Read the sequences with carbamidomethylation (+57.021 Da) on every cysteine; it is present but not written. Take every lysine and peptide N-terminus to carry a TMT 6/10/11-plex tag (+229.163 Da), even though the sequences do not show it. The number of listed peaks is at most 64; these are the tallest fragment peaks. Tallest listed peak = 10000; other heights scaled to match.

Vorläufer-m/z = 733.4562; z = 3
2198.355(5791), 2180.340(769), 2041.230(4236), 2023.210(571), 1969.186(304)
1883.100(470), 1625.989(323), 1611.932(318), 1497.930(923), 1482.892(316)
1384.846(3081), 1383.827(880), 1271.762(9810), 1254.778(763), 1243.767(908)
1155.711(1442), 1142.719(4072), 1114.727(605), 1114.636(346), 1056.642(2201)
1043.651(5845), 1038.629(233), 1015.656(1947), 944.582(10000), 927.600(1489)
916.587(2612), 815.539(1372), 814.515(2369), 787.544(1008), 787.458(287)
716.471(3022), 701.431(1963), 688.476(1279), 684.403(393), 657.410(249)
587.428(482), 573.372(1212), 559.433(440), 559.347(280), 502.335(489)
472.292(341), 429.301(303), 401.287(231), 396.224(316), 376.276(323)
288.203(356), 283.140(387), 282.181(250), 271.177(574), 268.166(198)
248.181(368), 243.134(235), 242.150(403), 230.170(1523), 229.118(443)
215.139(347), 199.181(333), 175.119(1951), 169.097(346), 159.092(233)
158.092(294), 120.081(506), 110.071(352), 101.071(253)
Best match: KEVEVVEIIQATIIR, almost certain, 99%
Modifications: only the fixed ones
Chemical formula: C94[13C]8H178N22[15N]2O28
Calculated mass: 2197.3451 Da
Mass error: +0.7 ppm
Matched intensity: 86%
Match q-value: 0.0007
From protein: Major vault protein (MVP, Q14764)
Residues: 155-169
Measured neutral mass: 2197.347 Da
Assignments:
| m/z | ion |
|---|---|
| 101.071 | imm(Q) |
| 158.092 | y(1)-NH3 |
| 175.119 | y(1) |
| 215.139 | int TI |
| 229.118 | int EV |
| 230.170 | whole tag |
| 242.150 | int IQ |
| 243.134 | int EI |
| 271.177 | y(2)-NH3 |
| 288.203 | y(2) |
| 401.287 | y(3) |
| 502.335 | y(4) |
| 559.433 | a(1) |
| 573.372 | y(5) |
| 587.428 | b(1) |
| 684.403 | y(6)-NH3 |
| 688.476 | a(2) |
| 701.431 | y(6) |
| 716.471 | b(2) |
| 787.544 | a(3) |
| 814.515 | y(7) |
| 815.539 | b(3) |
| 916.587 | a(4) |
| 927.600 | y(8) |
| 944.582 | b(4) |
| 1015.656 | a(5) |
| 1038.629 | y(9)-H2O |
| 1043.651 | b(5) |
| 1056.642 | y(9) |
| 1114.727 | a(6) |
| 1142.719 | b(6) |
| 1155.711 | y(10) |
| 1243.767 | a(7) |
| 1254.778 | y(11) |
| 1271.762 | b(7) |
| 1383.827 | y(12) |
| 1384.846 | b(8) |
| 1482.892 | y(13) |
| 1497.930 | b(9) |
| 1611.932 | y(14) |
| 1625.989 | b(10) |
| 2198.355 | precursor |

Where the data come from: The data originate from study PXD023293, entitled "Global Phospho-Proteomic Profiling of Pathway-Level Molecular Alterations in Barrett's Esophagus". The sample under study is from Homo sapiens. Experimental condition: material: esophageal biopsy; multiplexed: Barrett's esophagus, paired adjacent normal and non-Barrett's control biopsies. enzyme=trypsin. Analysis was carried out on Q Exactive HF-X. Processing: isotope clusters collapsed and converted to charge 1; other peaks left as measured.